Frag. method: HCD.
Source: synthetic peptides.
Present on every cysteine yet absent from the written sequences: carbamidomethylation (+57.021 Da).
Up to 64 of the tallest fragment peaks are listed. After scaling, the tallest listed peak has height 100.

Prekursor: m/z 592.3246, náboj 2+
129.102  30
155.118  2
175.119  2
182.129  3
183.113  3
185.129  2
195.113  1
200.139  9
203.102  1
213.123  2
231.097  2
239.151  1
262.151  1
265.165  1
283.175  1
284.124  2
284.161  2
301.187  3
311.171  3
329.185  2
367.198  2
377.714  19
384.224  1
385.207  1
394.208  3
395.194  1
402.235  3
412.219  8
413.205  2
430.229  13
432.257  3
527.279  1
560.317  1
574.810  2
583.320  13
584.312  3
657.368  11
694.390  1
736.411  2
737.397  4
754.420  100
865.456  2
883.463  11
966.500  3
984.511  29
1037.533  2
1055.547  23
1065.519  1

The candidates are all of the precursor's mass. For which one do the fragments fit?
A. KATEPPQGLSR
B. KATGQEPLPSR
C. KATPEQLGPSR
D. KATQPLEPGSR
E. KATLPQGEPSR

A

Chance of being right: 99%
Explained peaks: [(175.12, "y1"), (182.13, "b2-18"), (183.11, "b2-17"), (195.11, "internal PP"), (200.14, "b2"), (203.10, "internal TE-28"), (231.10, "internal TE"), (262.15, "y2"), (283.18, "b3-18"), (284.16, "b3-17"), (301.19, "b3"), (329.19, "y6^2+"), (377.71, "y7^2+"), (402.24, "a4"), (412.22, "b4-18"), (413.21, "b4-17"), (430.23, "b4"), (432.26, "y4"), (527.28, "b5"), (560.32, "y5"), (583.32, "precursor-18^2+"), (657.37, "y6"), (736.41, "y7-18"), (737.40, "y7-17"), (754.42, "y7"), (865.46, "y8-18"), (883.46, "y8"), (966.50, "y9-18"), (984.51, "y9"), (1037.53, "y10-18"), (1055.55, "y10")]